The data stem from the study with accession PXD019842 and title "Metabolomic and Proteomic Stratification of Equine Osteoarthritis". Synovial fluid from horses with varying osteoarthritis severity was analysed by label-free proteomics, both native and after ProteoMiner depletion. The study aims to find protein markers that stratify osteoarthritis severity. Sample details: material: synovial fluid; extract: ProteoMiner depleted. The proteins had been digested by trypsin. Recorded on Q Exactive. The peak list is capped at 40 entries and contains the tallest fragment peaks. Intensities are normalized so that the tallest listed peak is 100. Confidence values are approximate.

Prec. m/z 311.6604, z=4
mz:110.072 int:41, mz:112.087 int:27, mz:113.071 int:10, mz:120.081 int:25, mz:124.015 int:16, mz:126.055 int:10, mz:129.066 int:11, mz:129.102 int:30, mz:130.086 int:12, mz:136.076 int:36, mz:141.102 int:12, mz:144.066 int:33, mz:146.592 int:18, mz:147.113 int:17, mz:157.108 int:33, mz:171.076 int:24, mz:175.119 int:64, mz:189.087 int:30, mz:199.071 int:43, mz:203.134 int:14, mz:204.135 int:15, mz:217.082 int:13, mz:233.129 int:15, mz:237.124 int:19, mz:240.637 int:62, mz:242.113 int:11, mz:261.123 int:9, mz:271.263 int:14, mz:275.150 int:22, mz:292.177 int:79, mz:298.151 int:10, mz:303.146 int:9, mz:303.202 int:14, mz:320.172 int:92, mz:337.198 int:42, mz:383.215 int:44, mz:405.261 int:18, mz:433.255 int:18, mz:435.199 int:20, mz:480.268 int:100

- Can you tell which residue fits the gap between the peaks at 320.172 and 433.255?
  They sit 113.083 apart, and that matches leucine or isoleucine (L/I) (residue mass 113.084).

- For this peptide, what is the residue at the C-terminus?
  Arginine (R).

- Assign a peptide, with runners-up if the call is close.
  1. RYIDTDPAHR [confident]

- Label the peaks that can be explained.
  175.119 is y1, 383.215 is y3, 480.268 is y4, 240.637 is y4++, 298.151 is y5++, 320.172 is b2, 433.255 is b3, 157.108 is y1-H2O, 303.146 is b2-NH3, 292.177 is a2, 405.261 is a3, 189.087 is int DT-CO, 199.071 is int DT-H2O, 217.082 is int DT, 110.072 is immonium H, 112.087 is immonium R-NH3, 136.076 is immonium Y

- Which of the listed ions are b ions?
  b2 and b3.

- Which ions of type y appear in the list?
  y1, y3, y4 and y5.

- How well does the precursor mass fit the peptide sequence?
  The expected m/z is 311.6599, making the error +1.6 ppm.